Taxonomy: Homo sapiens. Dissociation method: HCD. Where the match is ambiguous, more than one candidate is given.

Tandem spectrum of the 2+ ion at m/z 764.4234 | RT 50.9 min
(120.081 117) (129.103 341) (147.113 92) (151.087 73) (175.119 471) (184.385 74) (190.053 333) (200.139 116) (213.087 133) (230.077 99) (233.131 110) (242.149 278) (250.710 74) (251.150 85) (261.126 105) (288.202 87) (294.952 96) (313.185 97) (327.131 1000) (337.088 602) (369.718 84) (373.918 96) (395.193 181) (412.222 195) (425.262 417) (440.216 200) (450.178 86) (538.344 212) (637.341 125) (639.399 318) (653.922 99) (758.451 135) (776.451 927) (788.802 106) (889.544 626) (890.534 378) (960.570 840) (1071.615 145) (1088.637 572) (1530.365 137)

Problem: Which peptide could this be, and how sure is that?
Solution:
1) PDNLQALHTLHLR (confidence 99%)

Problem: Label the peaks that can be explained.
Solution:
327.131  b3
776.451  y6
960.570  y8
889.544  y7
1088.637  y9
175.119  y1
425.262  y3
639.399  y5
242.149  internal-LQ
538.344  y4
440.216  b4
412.222  a4
1071.615  y9-NH3
758.451  y6-H2O
213.087  b2
230.077  internal-DN
313.185  internal-LQA
288.202  y2
251.150  internal-LH